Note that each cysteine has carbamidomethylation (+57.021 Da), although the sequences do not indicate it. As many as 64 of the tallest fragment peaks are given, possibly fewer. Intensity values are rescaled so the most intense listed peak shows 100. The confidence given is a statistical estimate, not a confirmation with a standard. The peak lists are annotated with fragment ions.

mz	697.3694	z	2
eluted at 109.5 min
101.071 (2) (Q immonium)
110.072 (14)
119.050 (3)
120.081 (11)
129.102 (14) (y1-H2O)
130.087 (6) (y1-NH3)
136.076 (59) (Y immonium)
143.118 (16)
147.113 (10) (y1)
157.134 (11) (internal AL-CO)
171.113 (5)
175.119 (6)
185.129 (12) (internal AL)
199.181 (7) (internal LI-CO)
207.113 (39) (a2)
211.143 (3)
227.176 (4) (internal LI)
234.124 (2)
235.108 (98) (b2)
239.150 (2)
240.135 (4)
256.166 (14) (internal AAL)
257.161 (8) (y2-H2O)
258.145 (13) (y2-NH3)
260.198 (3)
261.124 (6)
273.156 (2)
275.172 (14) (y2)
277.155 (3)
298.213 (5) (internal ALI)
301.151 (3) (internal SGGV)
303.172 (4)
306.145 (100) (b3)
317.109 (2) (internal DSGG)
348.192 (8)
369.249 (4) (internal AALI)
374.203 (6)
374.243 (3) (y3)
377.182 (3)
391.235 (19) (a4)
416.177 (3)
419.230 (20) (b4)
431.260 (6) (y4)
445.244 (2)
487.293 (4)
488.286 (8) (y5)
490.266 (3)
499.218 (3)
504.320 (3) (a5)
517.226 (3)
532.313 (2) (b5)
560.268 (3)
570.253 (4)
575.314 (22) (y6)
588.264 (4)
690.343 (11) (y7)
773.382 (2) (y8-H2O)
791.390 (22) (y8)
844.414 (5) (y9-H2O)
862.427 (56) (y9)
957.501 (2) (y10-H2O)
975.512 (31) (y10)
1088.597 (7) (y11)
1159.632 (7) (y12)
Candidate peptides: {"YAALIATDSGGVQK": "very high, 99%"}
Theoretical neutral mass: 1392.7249 Da; Mass error: -0.5 ppm; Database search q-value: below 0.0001; Protein's organism: Bordetella bronchiseptica

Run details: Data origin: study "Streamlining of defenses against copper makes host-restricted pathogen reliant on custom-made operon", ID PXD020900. This one is from Bordetella bronchiseptica. Recorded for this sample: material: cells; medium: Stainer-Scholte medium. Digest: trypsin. The instrument in this experiment was Q Exactive.